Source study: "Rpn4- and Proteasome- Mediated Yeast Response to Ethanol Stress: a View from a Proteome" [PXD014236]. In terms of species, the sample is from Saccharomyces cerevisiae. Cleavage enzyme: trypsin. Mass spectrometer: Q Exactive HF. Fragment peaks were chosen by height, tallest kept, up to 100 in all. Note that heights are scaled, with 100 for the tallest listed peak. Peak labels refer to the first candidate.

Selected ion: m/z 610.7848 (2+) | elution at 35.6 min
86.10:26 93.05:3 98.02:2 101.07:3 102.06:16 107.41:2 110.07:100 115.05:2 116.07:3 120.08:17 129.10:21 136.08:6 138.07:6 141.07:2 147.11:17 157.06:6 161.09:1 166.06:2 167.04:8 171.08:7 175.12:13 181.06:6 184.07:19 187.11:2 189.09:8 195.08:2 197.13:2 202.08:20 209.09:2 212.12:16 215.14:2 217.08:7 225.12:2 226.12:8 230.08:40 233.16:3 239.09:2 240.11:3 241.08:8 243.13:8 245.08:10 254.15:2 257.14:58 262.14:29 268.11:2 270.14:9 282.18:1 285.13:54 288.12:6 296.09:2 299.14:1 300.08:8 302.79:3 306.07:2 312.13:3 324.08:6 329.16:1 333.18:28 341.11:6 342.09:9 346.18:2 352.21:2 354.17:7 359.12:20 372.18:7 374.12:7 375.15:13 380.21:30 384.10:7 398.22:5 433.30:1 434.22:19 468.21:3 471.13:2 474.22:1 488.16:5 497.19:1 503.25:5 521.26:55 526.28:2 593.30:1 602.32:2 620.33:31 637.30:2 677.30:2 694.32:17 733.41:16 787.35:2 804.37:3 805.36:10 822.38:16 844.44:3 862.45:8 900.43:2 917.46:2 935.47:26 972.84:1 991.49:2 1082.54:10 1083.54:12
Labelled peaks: 147.11: y1 +K, 262.14: y2 +D, 333.18: y3 +A, 434.22: y4 +T, 521.26: y5 +S, 620.33: y6 +V, 733.41: y7 +L, 862.45: y8 +E, 991.49: y9 +E, 230.08: b2 +ND, 359.12: b3 +E, 488.16: b4 +E, 787.35: b7 +LVS, 129.10: y1-H2O, 503.25: y5-H2O, 602.32: y6-H2O, 844.44: y8-H2O, 341.11: b3-H2O, 342.09: b3-NH3, 471.13: b4-NH3, 202.08: a2, 288.12: int(TAD), 354.17: int(EEL-H2O), 372.18: int(EEL), 374.12: int(DEE), 375.15: int(STAD), 86.10: L/I immonium, 102.06: E immonium
Peptide matches:
1) NDEELVSTADK: high
Error: -1.5 ppm
Cleavages seen: 9 of 10
Protein match: Zuotin (ZUO1, P32527)
Protein positions: 389-399
Specificity: one end was not made by the enzyme
Order not shown by the fragments: N1-D2